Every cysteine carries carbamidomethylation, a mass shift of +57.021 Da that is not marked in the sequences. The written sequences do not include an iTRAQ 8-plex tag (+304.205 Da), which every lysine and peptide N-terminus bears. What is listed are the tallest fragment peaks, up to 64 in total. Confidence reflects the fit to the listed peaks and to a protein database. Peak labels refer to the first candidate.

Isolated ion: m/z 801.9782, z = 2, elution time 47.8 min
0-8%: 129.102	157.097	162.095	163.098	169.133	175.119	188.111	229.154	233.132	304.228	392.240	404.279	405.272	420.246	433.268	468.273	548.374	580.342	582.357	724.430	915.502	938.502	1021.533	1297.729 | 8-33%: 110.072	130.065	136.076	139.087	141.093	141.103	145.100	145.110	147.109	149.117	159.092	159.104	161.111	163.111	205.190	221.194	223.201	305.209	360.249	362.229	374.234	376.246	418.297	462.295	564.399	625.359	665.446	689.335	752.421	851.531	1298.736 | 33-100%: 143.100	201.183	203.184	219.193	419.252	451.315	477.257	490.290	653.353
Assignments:
451.315  y(1) +K
564.399  y(2) +L
665.446  y(3) +T
851.531  y(4) +W
419.252  b(1) +N
490.290  b(2) +A
653.353  b(3) +Y
752.421  b(4) +V
938.502  b(5) +W
1021.533  b(6)-H2O
462.295  a(2)
625.359  a(3)
724.430  a(4)
136.076  Imm-Y
159.092  Imm-W
305.209  tag ion
Best hit: NAYVWTLK - 0.99
Elemental formula: C62[13C]14H119N17[15N]2O18 | Monoisotopic mass: 1601.9391 Da | Mass error: +1.7 ppm | Source protein: Actin-related protein 2/3 complex subunit 1B (ARPC1B, O15143) | Protein positions: 75-82 | Organism: Homo sapiens | Neutral mass: 1601.942 Da

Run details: Sample species: Homo sapiens. Experimental condition: material: uterosacral ligament connective tissue. enzyme=trypsin. The peptides were measured on Q Exactive.